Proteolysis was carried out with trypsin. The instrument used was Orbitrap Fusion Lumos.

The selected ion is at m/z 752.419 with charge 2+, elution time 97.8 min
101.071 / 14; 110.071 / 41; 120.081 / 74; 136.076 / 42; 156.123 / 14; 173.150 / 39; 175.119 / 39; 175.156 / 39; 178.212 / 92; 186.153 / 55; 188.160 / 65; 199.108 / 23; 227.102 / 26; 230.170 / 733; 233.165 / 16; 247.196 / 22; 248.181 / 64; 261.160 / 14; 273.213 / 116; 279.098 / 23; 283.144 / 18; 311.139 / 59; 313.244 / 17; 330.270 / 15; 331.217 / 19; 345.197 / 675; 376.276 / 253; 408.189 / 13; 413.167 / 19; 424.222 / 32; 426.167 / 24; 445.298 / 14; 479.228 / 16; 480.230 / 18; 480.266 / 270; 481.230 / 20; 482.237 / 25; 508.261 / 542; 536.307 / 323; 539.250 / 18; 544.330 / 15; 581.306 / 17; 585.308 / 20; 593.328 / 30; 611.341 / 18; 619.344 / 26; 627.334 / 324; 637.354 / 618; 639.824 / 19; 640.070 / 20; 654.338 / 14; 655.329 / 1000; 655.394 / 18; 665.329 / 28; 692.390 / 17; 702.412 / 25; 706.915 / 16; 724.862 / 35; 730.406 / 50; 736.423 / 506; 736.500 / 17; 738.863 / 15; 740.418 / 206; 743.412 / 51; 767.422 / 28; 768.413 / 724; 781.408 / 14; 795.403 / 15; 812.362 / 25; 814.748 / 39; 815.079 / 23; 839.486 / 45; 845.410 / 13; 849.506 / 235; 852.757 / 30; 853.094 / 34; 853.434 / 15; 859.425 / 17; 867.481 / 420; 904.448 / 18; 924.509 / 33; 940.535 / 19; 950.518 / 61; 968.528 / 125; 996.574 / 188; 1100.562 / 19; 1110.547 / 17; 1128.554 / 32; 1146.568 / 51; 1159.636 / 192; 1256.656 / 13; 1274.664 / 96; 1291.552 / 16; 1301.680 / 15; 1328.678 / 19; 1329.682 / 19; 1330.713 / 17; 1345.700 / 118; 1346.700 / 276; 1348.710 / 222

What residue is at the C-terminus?
Residue: lysine (K).

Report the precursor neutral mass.
1502.823 Da, the result of (m/z minus 1.00728) times 2.

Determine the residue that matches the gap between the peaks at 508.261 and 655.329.
The spacing of 147.068 matches phenylalanine (F), whose residue mass is 147.068.

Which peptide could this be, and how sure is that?
[TMT6plex]-DYFIVTC[Carbamidomethyl]K[TMT6plex]
Confidence: high, 99%

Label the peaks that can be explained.
  376.276 y(1)
  536.307 y(2)
  637.354 y(3)
  736.423 y(4)
  849.506 y(5)
  996.574 y(6)
  1159.636 y(7)
  345.197 b(1)
  508.261 b(2)
  655.329 b(3)
  768.413 b(4)
  867.481 b(5)
  968.528 b(6)
  1128.554 b(7)
  619.344 y(3)-H2O
  950.518 b(6)-H2O
  1110.547 b(7)-H2O
  480.266 a(2)
  627.334 a(3)
  740.418 a(4)
  839.486 a(5)
  940.535 a(6)
  1100.562 a(7)
  743.412 precursor-H2O(2+)
  233.165 FI-CO internal
  261.160 FI internal
  283.144 YF-CO internal
  311.139 YF internal
  424.222 YFI internal
  120.081 imm F
  136.076 imm Y
  230.170 intact tag

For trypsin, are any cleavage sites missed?
No.